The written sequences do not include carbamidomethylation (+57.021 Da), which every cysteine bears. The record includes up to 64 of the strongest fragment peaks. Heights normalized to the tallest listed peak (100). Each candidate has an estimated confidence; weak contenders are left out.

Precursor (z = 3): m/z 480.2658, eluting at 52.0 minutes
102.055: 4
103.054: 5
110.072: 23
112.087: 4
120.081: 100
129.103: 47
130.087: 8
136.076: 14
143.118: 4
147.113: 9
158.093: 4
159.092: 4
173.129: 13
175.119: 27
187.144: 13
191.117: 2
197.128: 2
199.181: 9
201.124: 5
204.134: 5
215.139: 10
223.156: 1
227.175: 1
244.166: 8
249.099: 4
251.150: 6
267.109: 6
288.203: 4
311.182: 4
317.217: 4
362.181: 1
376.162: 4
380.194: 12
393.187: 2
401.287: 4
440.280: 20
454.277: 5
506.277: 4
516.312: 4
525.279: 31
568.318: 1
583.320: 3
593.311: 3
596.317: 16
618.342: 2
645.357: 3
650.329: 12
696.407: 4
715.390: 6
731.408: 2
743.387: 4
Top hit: RPGVDAFLEHLGK
P(correct): 0.99
Molecular formula: C65H103N19O18; Theoretical neutral mass: 1437.7728 Da; Precursor error: +1.9 ppm
Fragment assignments: 120.08 = imm(F), 129.10 = y1-H2O, 525.28 = b5, 110.07 = imm(H), 596.32 = b6, 380.19 = int(LEH), 147.11 = y1, 130.09 = y1-NH3, 715.39 = a7, 267.11 = int(EH), 251.15 = int(HL), 204.13 = y2, 454.28 = y4, 743.39 = b7, 317.22 = y3, 102.06 = imm(E), 249.10 = int(EH-H2O), 112.09 = imm(R-NH3), 311.18 = b3, 696.41 = y6, 583.32 = y5, 593.31 = y11 2+, 568.32 = a6, 362.18 = int(LEH-H2O), 223.16 = int(HL-CO)

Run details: The sample was taken from Arabidopsis thaliana. Recorded for this sample: strain: Col-0; material: roots; treatment: naphthyl acetic acid; dose: 5 µM; time: 3 days after treatment (17 days growth); medium: 0.3x Murashige and Skoog, 1% sucrose, liquid; extract: anti-GFP co-immunoprecipitation of crosslinked microsomes. Peptides were produced with trypsin as the protease. Acquisition was done on Q Exactive.